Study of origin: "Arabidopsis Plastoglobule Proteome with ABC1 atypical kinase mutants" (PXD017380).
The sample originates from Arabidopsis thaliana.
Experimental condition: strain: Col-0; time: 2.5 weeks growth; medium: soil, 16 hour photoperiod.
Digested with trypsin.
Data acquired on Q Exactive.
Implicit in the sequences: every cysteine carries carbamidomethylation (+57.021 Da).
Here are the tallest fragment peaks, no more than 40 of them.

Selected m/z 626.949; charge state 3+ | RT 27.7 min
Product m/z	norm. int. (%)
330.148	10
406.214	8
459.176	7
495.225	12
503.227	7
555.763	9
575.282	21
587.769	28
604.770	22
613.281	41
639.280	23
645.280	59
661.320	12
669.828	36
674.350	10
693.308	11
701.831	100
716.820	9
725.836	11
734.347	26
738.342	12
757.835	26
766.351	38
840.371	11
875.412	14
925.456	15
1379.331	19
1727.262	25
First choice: EAFELDNANHVM[Oxidation]ESTR (prob. 99%)
PTMs: oxidation on M12 | Chemical formula: C77H119N23O30S | Theoretical neutral mass: 1877.8214 Da | Matched intensity: 78% | Precursor neutral mass: 1877.825 Da | Order not fixed by the main ion series: E1-F3, N7-A8, M12-R16
Fragment ions:
  639.280 y5+
  738.342 y6+
  875.412 y7+
  495.225 y8++
  587.769 y10++
  645.280 y11++
  701.831 y12++
  766.351 y13++
  575.282 y5-CH4SO+
  674.350 y6-CH4SO+
  925.456 y8-CH4SO+
  613.281 y11-CH4SO++
  669.828 y12-CH4SO++
  693.308 y12-NH3++
  734.347 y13-CH4SO++
  757.835 y13-NH3++
  330.148 b3-H2O+